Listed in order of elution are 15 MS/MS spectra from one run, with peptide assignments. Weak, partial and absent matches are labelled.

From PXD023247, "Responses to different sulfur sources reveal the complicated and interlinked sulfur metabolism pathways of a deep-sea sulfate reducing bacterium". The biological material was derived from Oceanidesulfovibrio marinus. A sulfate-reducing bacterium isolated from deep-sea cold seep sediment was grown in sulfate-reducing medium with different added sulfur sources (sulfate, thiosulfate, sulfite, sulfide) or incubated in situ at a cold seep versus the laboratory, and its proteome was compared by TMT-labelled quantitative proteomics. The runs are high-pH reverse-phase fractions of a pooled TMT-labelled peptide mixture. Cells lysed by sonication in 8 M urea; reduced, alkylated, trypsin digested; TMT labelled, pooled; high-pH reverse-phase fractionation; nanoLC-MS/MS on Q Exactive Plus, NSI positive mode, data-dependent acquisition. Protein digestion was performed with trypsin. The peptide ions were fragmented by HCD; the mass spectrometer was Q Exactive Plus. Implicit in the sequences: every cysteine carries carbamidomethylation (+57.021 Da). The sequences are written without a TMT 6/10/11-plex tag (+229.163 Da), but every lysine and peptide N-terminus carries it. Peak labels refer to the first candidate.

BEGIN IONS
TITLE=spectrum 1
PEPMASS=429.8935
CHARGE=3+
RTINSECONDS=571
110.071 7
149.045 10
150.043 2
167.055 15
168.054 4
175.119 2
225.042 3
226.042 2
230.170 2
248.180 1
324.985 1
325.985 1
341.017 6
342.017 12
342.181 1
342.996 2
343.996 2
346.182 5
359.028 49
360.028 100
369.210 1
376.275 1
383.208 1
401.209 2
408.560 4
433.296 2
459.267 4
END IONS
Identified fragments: y1 +R 175.12 | y4 +GGG 346.18 | y5 +L 459.27 | y7++ +SH 342.18 | parent-CH4SO+++ 408.56 | H immonium 110.07 | tag ion 230.17
Ranking:
- VM[+15.9949]ESHLGGGR (prob. 0.90)
Modifications: oxidation on M2; Calculated mass: 1286.6604 Da; Share of listed intensity explained: 10%; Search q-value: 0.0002

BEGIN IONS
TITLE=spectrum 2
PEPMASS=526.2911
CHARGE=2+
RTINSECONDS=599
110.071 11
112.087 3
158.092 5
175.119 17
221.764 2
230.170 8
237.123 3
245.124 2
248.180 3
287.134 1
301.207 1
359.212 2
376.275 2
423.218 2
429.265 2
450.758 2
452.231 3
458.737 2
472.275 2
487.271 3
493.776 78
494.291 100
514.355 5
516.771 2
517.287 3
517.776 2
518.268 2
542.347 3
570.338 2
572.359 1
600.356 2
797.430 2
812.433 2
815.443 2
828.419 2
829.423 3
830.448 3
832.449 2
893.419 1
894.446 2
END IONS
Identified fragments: y1 +R 175.12 | b1 +A 301.21 | b2 +Q 429.27 | b3 +I 542.35 | y1-NH3 158.09 | y2-NH3 245.12 | a3 514.36 | parent-CH4SO++ 494.29 | parent-H2O++ 517.29 | parent-NH3++ 517.78 | R-NH3 immonium 112.09 | tag ion 230.17
Ranking:
- AQIM[+15.9949]TSR (prob. 0.65)
- AQLM[+15.9949]TSR (prob. 0.25)

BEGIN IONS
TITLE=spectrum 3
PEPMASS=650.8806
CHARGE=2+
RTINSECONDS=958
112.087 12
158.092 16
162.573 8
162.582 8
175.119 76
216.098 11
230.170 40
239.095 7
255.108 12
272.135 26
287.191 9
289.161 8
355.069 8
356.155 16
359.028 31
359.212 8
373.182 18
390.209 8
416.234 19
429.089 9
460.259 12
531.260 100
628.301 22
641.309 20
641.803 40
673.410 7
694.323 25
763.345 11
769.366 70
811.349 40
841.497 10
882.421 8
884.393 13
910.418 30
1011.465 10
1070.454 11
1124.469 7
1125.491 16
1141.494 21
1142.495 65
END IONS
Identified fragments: y4 673.41 | y6 +PA 841.50 | b1 +E 359.21 | b2 +T 460.26 | tag ion 230.17
Ranking:
- ETPAPEAK (prob. 0.90)
Modifications: only the fixed ones; Calculated mass: 1299.7440 Da; Share of listed intensity explained: 9%; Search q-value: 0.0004

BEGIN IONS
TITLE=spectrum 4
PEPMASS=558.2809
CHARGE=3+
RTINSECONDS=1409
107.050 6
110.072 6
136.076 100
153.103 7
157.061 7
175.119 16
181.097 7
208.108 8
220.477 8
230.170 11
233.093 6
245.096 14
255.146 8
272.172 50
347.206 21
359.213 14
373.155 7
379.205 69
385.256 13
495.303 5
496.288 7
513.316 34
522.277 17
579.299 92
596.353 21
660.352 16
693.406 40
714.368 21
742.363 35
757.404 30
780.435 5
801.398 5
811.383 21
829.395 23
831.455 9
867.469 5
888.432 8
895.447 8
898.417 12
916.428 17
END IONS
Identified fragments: y1 +R 175.12 | y2 +P 272.17 | y3 +I 385.26 | y4 +Q 513.32 | y5 +M[+15.9949] 660.35 | y6 +P 757.40 | y6++ 379.21 | b1 +E 359.21 | b2 +Y 522.28 | b3 +G 579.30 | b4 +Y 742.36 | b5 +S 829.40 | b6 +S 916.43 | y2-NH3 255.15 | y4-H2O 495.30 | y4-NH3 496.29 | y5-CH4SO 596.35 | y6-CH4SO 693.41 | y6-CH4SO++ 347.21 | y7-CH4SO 780.44 | y8-CH4SO 867.47 | b5-H2O 811.38 | b6-H2O 898.42 | a4 714.37 | a5 801.40 | a6 888.43 | int(PM[+15.9949]) 245.10 | int(PM[+15.9949]Q) 373.16 | Y immonium 136.08 | tag ion 230.17
Ranking:
- EYGYSSPM[+15.9949]QIPR (prob. 0.99)
Modifications: oxidation on M8; Calculated mass: 1671.8129 Da; Share of listed intensity explained: 91%; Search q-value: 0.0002

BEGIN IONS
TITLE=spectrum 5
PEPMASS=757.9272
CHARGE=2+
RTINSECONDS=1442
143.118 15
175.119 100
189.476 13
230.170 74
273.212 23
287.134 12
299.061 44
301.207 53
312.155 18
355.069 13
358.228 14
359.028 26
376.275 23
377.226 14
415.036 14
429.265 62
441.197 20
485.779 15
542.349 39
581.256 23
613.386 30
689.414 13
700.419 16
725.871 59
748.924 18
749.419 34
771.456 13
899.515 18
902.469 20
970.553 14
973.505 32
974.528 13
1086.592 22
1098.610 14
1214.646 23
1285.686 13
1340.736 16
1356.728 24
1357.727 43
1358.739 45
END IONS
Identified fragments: y1 +R 175.12 | y8 902.47 | y9 +A 973.51 | y10 +L 1086.59 | y11 +Q 1214.65 | b1 +A 301.21 | b2 +Q 429.27 | b3 +L 542.35 | b4 +A 613.39 | b5 +S 700.42 | b6 +A 771.46 | b7 +Q 899.52 | b8 +A 970.55 | b9 +Q 1098.61 | b11 +LE 1340.74 | y2-NH3 287.13 | a1 273.21 | parent-H2O++ 748.92 | parent-NH3++ 749.42 | tag ion 230.17
Ranking:
- AQLASAQAQLER (prob. 0.99)
Modifications: only the fixed ones; Calculated mass: 1513.8415 Da; Share of listed intensity explained: 58%; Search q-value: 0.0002

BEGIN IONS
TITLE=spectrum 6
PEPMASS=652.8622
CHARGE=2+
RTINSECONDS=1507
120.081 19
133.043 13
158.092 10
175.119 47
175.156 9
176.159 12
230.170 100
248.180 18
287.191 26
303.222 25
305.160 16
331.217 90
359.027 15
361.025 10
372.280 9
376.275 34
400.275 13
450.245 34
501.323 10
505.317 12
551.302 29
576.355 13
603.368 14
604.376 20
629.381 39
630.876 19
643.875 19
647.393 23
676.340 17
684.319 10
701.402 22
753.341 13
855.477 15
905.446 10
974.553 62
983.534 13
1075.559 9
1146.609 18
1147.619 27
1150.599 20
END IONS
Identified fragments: y1 +R 175.12 | y4 +GAF 450.25 | y6 +PE 676.34 | y8 +TQ 905.45 | b1 +G 287.19 | b2 +L 400.28 | b3 +T 501.32 | b4 +Q 629.38 | b6 +PE 855.48 | b8 +GA 983.53 | y1-NH3 158.09 | y2-NH3 305.16 | a2 372.28 | F immonium 120.08 | tag ion 230.17
Ranking:
- GLTQPEGAFR (prob. 0.99)
Modifications: only the fixed ones; Calculated mass: 1303.7087 Da; Share of listed intensity explained: 41%; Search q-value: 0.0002

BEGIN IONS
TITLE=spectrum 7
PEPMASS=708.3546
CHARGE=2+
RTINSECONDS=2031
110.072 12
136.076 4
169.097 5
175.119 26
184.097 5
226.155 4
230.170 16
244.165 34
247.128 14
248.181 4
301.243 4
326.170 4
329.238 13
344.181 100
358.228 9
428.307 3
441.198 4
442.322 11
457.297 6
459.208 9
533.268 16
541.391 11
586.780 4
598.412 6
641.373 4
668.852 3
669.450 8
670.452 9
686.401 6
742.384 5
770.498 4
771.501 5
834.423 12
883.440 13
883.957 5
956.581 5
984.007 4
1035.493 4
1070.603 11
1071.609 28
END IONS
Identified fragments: y1 +R 175.12 | y5 533.27 | b5 883.44 | Y immonium 136.08 | tag ion 230.17
Ranking:
- DFYLDAATDR (prob. 0.60)
- anything else (prob. 0.40)

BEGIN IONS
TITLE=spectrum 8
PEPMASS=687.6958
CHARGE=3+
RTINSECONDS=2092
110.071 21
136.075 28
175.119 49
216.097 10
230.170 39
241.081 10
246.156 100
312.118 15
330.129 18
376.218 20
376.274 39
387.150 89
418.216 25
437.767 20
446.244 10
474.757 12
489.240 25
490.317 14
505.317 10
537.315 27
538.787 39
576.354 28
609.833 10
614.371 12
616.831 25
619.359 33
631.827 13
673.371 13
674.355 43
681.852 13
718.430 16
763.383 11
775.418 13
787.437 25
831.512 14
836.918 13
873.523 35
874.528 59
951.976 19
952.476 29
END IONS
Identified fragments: y1 +R 175.12 | b5++ 537.32 | b7++ +CE 681.85 | b8++ +Y 763.38 | b9++ +F 836.92 | Y immonium 136.08 | tag ion 230.17
Ranking:
- EELKDCEYFLTR (prob. 0.90)
Modifications: only the fixed ones; Calculated mass: 2060.0654 Da; Share of listed intensity explained: 17%; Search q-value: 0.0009

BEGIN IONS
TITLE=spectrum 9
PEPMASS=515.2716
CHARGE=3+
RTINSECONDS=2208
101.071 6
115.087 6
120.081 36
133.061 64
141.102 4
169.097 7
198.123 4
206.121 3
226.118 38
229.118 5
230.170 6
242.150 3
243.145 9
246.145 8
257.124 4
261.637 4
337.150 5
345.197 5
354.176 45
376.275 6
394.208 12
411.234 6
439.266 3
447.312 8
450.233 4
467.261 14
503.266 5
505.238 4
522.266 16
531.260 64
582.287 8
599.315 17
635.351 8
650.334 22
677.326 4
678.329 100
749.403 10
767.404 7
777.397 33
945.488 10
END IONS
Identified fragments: y1 +N 133.06 | y2 +L 246.15 | y5 +PQQ 599.32 | y7 +PA 767.40 | b1 +D 345.20 | b3 +GE 531.26 | b4 +F 678.33 | b5 +V 777.40 | b7 +PA 945.49 | y2-NH3 229.12 | y5-NH3 582.29 | a3 503.27 | a4 650.33 | a5 749.40 | int(PA-CO) 141.10 | int(PA) 169.10 | int(PQ-CO) 198.12 | int(PQ) 226.12 | int(QL) 242.15 | int(QQ) 257.12 | int(PQQ) 354.18 | int(PAPQ) 394.21 | int(PQQL) 467.26 | int(PAPQQ) 522.27 | int(PAPQQL) 635.35 | Q immonium 101.07 | F immonium 120.08 | tag ion 230.17
Ranking:
- DGEFVPAPQQLN (prob. 0.99)
Modifications: only the fixed ones; Calculated mass: 1542.7881 Da; Share of listed intensity explained: 90%; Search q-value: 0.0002

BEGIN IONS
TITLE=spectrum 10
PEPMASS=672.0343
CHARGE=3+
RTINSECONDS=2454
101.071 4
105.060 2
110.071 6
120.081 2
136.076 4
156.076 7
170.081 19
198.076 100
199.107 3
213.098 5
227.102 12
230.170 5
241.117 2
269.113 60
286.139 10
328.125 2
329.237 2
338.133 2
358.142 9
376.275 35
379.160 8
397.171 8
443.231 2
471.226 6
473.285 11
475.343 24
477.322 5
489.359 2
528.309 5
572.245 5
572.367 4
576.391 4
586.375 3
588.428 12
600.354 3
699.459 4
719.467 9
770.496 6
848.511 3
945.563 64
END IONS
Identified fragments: y1 +K 376.28 | y2 +I 489.36 | Y immonium 136.08 | tag ion 230.17
Ranking:
- YNM[+15.9949]LIGESTAEAIK (prob. 0.60)
- anything else (prob. 0.40)

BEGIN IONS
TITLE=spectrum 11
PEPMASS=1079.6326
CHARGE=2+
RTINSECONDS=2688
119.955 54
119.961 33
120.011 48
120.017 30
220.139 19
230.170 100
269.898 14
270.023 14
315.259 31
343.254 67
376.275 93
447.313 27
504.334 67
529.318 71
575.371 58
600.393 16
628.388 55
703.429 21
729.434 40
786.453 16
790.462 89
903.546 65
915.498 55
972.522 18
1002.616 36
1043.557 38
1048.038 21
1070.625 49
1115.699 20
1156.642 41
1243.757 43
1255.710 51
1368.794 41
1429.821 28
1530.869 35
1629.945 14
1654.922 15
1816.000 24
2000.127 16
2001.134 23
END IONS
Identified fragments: y1 +K 376.28 | y2 +A 447.31 | y3 +G 504.33 | y4 +A 575.37 | y5 +Q 703.43 | y6 +S 790.46 | y7 +I 903.55 | y8 +V 1002.62 | y9 +L 1115.70 | y11 +GA 1243.76 | y13 +GE 1429.82 | y14 +T 1530.87 | y15 +V 1629.95 | y17 +GE 1816.00 | b1 +I 343.25 | b3 +GE 529.32 | b4 +V 628.39 | b5 +T 729.43 | b6 +G 786.45 | b7 +E 915.50 | b8 +G 972.52 | b9 +A 1043.56 | b10 +L 1156.64 | b11 +V 1255.71 | b12 +I 1368.79 | b15 +SQA 1654.92 | a1 315.26 | a4 600.39 | parent-H2O++ 1070.63 | tag ion 230.17
Ranking:
- IGEVTGEGALVISQAGAK (prob. 0.99)
Modifications: only the fixed ones; Calculated mass: 2157.2411 Da; Share of listed intensity explained: 83%; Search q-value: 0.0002

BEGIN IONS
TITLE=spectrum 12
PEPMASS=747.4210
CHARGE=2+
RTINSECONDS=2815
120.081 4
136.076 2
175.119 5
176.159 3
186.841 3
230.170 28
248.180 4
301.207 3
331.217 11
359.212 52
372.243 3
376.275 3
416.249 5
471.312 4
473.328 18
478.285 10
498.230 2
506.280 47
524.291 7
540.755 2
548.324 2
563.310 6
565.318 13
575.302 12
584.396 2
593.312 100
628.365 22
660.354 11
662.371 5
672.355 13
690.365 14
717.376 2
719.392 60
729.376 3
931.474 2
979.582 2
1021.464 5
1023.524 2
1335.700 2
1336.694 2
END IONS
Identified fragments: y1 +R 175.12 | y8 1023.52 | b1 +A 301.21 | b2 +A 372.24 | b3 +V 471.31 | b4 +L 584.40 | b7 +TFF 979.58 | y4-NH3 498.23 | F immonium 120.08 | tag ion 230.17
Ranking:
- AAVLTFFPNER (prob. 0.90)
Modifications: only the fixed ones; Calculated mass: 1492.8241 Da; Share of listed intensity explained: 11%; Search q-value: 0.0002

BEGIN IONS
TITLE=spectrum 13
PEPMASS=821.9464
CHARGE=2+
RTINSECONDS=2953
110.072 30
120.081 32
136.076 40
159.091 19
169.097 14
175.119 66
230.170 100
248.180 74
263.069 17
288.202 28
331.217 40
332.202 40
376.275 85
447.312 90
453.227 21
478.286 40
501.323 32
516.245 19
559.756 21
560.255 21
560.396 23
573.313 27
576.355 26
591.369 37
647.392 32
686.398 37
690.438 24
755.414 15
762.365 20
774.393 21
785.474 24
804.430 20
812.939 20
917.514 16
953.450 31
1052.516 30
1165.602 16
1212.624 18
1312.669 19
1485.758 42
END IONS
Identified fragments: y1 +R 175.12 | y3 +FM 453.23 | y9 953.45 | y10 +V 1052.52 | y11 +I 1165.60 | y12 +F 1312.67 | b1 +T 331.22 | b2 +F 478.29 | b3 +I 591.37 | b4 +V 690.44 | parent-H2O++ 812.94 | F immonium 120.08 | tag ion 230.17
Ranking:
- TFIVSGGGIEFMR (prob. 0.90)
Modifications: only the fixed ones; Calculated mass: 1641.8752 Da; Share of listed intensity explained: 36%

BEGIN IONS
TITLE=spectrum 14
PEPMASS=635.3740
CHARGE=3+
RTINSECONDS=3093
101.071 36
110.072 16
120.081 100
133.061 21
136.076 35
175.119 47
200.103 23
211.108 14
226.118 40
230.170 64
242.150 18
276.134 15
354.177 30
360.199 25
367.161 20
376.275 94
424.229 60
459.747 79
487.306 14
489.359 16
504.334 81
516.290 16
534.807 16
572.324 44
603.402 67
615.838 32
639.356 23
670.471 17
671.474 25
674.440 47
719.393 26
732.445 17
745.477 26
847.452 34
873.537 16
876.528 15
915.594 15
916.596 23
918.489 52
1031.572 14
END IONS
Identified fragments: y1 +K 376.28 | y2 +Q 504.33 | y3 +V 603.40 | y4 +A 674.44 | y5 +A 745.48 | y6 +Q 873.54 | b4 572.32 | b5 +F 719.39 | b6 +Q 847.45 | b7 +A 918.49 | b8 +L 1031.57 | y2-NH3 487.31 | int(QA) 200.10 | int(LQ) 242.15 | int(FQ) 276.13 | Q immonium 101.07 | F immonium 120.08 | tag ion 230.17
Ranking:
- VGDAFQALQAAVQK (prob. 0.99)
Modifications: only the fixed ones; Calculated mass: 1903.0933 Da; Share of listed intensity explained: 56%; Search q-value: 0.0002

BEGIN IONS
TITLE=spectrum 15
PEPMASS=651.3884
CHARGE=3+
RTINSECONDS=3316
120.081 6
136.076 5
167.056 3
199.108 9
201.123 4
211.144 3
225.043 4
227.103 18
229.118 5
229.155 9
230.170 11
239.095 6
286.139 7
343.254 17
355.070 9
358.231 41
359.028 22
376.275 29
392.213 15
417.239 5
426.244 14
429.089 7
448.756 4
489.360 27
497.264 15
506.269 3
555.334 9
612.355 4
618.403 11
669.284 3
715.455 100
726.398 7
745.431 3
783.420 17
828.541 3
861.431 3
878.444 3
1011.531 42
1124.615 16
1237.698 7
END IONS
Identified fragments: y1 +K 376.28 | y2 +I 489.36 | y3 +E 618.40 | y4 +P 715.46 | y4++ 358.23 | y5 +L 828.54 | b1 +L 343.25 | b3 +PD 555.33 | b4 +G 612.36 | b5 +N 726.40 | b6 +G 783.42 | b8 +LD 1011.53 | b9 +L 1124.62 | b10 +L 1237.70 | int(PE-CO) 199.11 | int(LD-CO) 201.12 | int(LP) 211.14 | int(PE) 227.10 | int(LD) 229.12 | int(GLD) 286.14 | tag ion 230.17
Ranking:
- LPDGNGLDLLPEIK (prob. 0.99)
Modifications: only the fixed ones; Calculated mass: 1951.1396 Da; Share of listed intensity explained: 73%; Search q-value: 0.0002